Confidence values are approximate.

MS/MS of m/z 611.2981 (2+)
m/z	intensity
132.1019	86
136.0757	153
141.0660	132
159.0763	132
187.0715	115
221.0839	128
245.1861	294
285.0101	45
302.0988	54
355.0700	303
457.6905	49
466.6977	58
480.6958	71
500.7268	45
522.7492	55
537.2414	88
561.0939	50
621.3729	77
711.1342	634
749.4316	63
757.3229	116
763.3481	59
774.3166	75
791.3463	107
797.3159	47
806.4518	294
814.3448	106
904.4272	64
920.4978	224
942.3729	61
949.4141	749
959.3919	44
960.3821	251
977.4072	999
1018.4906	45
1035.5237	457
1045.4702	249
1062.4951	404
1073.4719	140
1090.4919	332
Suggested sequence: GEDNGQRGYLL (prob. 99%)
Mods: none
Chemical formula: C51H80N16O19
Matched intensity: 72%
Bonds covered: 9 of 10
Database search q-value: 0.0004
Protein: Alkyldihydroxyacetonephosphate synthase, peroxisomal (AGPS, O00116)
Residues: 497-507
Species: Homo sapiens
Neutral mass: 1220.582 Da
Stretches of unproven order: G1-E2
Ion assignments: {"132.10": "y1", "245.19": "y2", "621.37": "y5", "749.43": "y6", "806.45": "y7", "920.50": "y8", "1035.52": "y9", "187.07": "b2", "302.10": "b3", "757.32": "b7", "814.34": "b8", "977.41": "b9", "1090.49": "b10", "1018.49": "y9-NH3", "797.32": "b8-NH3", "959.39": "b9-H2O", "960.38": "b9-NH3", "480.70": "b9-NH3^2", "1073.47": "b10-NH3", "537.24": "b10-NH3^2", "159.08": "a2", "949.41": "a9", "1062.50": "a10", "136.08": "Y immonium"}

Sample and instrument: Sample origin: Homo sapiens. Experimental condition: material: primary tumor tissue (colon); clinical group: colorectal adenocarcinoma; extract: HLA class I peptides (W6/32 immunoprecipitation). Enzyme: none (no digestion step). Run on Orbitrap Ascend.